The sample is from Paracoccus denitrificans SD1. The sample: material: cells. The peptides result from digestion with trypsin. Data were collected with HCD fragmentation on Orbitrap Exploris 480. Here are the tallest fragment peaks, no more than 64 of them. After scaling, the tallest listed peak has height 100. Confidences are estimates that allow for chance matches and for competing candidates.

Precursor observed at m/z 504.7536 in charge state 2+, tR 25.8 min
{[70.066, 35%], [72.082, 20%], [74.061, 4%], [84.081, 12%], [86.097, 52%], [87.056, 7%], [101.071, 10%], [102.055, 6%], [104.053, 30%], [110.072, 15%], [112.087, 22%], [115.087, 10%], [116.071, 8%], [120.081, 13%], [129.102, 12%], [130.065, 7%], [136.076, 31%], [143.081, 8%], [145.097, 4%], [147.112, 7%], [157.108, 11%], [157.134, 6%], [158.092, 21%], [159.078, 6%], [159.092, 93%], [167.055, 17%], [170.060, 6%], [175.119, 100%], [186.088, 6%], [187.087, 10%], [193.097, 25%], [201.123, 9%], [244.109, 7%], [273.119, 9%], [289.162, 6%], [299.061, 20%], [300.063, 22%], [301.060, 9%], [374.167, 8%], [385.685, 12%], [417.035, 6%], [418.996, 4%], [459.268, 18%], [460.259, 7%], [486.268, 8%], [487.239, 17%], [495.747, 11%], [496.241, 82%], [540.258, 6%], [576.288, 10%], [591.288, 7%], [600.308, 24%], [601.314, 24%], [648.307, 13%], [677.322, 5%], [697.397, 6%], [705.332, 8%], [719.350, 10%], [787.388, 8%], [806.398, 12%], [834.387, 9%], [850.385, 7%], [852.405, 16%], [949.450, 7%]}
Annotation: 175.119 -> y1 +R; 576.288 -> y5; 705.332 -> y6 +E; 852.405 -> y7 +F; 591.288 -> b5; 648.307 -> b6 +G; 834.387 -> b7 +W; 157.108 -> y1-H2O; 158.092 -> y1-NH3; 487.239 -> y4-H2O; 806.398 -> a7; 495.747 -> parent-H2O++; 496.241 -> parent-NH3++; 102.055 -> imm(E); 112.087 -> imm(R-NH3); 120.081 -> imm(F); 159.092 -> imm(W)
Rank 1: RFEASGWR (confident, 99%)
Modified residues: none
Chemical formula: C45H65N15O12
Explained intensity: 43%
Neutral mass: 1007.493 Da
Stretches of unproven order: A4-S5